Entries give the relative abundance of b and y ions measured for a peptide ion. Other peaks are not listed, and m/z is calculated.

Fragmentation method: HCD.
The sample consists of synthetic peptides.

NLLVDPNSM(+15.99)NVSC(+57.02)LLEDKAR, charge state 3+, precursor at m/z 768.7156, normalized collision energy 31
<pre>
ion 875.417: 100 = y15++
ion 341.218: 68 = b3
ion 228.134: 62 = b2
ion 1091.551: 35 = y9
ion 932.930: 31 = y16++
ion 982.464: 20 = y17++
ion 374.251: 17 = y3
ion 731.405: 13 = y6
ion 618.321: 12 = y5
ion 769.869: 12 = y13++
ion 489.278: 11 = y4
ion 1039.006: 11 = y18++
ion 1004.519: 9 = y8
ion 175.119: 9 = y1
ion 246.156: 8 = y2
ion 1304.663: 8 = y11
ion 1190.620: 7 = y10
ion 826.890: 7 = y14++
ion 440.287: 5 = b4
ion 1538.730: 2 = y13
</pre>

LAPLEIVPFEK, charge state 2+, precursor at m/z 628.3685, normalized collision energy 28
<pre>
ion 536.308: 100 = y9++
ion 861.472: 16 = y7
ion 520.277: 11 = y4
ion 619.345: 8 = y5
ion 1071.609: 7 = y9
ion 732.429: 7 = y6
ion 185.128: 6 = b2
ion 571.826: 5 = y10++
ion 974.556: 5 = y8
ion 147.113: 4 = y1
ion 282.181: 3 = b3
ion 423.224: 1 = y3
ion 524.308: 1 = b5
ion 395.265: 1 = b4
</pre>

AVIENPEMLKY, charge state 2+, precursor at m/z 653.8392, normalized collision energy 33
<pre>
ion 171.113: 100 = b2
ion 780.396: 95 = y6
ion 310.176: 67 = y2
ion 1023.482: 63 = y8
ion 894.439: 56 = y7
ion 1136.566: 52 = y9
ion 284.197: 30 = b3
ion 554.301: 21 = y4
ion 423.260: 19 = y3
ion 182.081: 14 = y1
ion 413.239: 11 = b4
ion 390.702: 9 = y6++
ion 683.343: 8 = y5
ion 527.282: 6 = b5
ion 753.378: 4 = b7
ion 447.723: 4 = y7++
ion 884.418: 3 = b8
ion 568.786: 3 = y9++
</pre>

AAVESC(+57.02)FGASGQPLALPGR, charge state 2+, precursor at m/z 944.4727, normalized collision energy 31
<pre>
ion 329.193: 100 = y3
ion 723.451: 54 = y7
ion 1123.622: 41 = y12
ion 442.277: 31 = y4
ion 995.563: 30 = y10
ion 1270.690: 23 = y13
ion 908.531: 20 = y9
ion 1517.753: 15 = y15
ion 513.314: 13 = y5
ion 1066.600: 12 = y11
ion 1430.721: 11 = y14
ion 242.150: 10 = b3
ion 175.119: 7 = y1
ion 371.193: 6 = b4
ion 893.382: 5 = b9
ion 1165.494: 5 = b12
ion 851.510: 4 = y8
ion 1646.796: 4 = y16
ion 458.225: 4 = b5
ion 822.345: 4 = b8
ion 618.255: 3 = b6
ion 143.081: 3 = b2
ion 626.398: 3 = y6
ion 765.324: 3 = b7
ion 232.140: 3 = y2
ion 980.414: 2 = b10
ion 1446.668: 2 = b15
</pre>

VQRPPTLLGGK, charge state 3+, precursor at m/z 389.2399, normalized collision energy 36
<pre>
ion 261.156: 100 = y3
ion 204.134: 53 = y2
ion 147.113: 48 = y1
ion 374.240: 46 = y4
ion 384.235: 20 = b3
ion 782.477: 14 = y8
ion 685.424: 12 = y7
ion 487.324: 11 = y5
ion 469.793: 10 = y9++
ion 228.134: 10 = b2
ion 679.389: 10 = b6
ion 533.822: 7 = y10++
ion 481.288: 6 = b4
ion 588.372: 6 = y6
ion 391.742: 5 = y8++
ion 792.473: 5 = b7
ion 192.621: 4 = b3++
</pre>

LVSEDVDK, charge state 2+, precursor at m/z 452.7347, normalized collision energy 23
<pre>
ion 692.310: 100 = y6
ion 213.160: 38 = b2
ion 791.378: 10 = y7
ion 605.278: 3 = y5
ion 147.113: 2 = y1
ion 476.235: 2 = y4
ion 396.193: 2 = y7++
ion 361.208: 2 = y3
ion 262.140: 2 = y2
ion 300.192: 1 = b3
ion 346.659: 1 = y6++
ion 429.234: 1 = b4
</pre>

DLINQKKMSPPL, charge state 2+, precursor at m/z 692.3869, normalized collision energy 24
<pre>
ion 326.207: 100 = y3
ion 132.102: 45 = y1
ion 1058.566: 40 = b9
ion 634.873: 32 = y11++
ion 578.331: 31 = y10++
ion 229.155: 26 = y2
ion 229.118: 22 = b2
ion 1042.571: 18 = y9
ion 672.375: 14 = y6
ion 521.789: 13 = y9++
ion 342.202: 12 = b3
ion 800.470: 12 = y7
ion 971.534: 10 = b8
ion 413.239: 10 = y4
ion 928.528: 9 = y8
</pre>

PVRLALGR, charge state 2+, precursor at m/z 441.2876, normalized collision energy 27
<pre>
ion 529.346: 100 = y5
ion 707.456: 92 = b7
ion 175.119: 91 = y1
ion 353.230: 53 = b3
ion 650.435: 53 = b6
ion 343.227: 48 = y6++
ion 416.262: 38 = y4
ion 197.128: 32 = b2
ion 537.351: 29 = b5
ion 392.761: 24 = y7++
ion 345.224: 21 = y3
ion 232.140: 12 = y2
ion 354.232: 11 = b7++
ion 269.179: 8 = b5++
ion 466.314: 8 = b4
ion 325.721: 6 = b6++
ion 685.447: 6 = y6
</pre>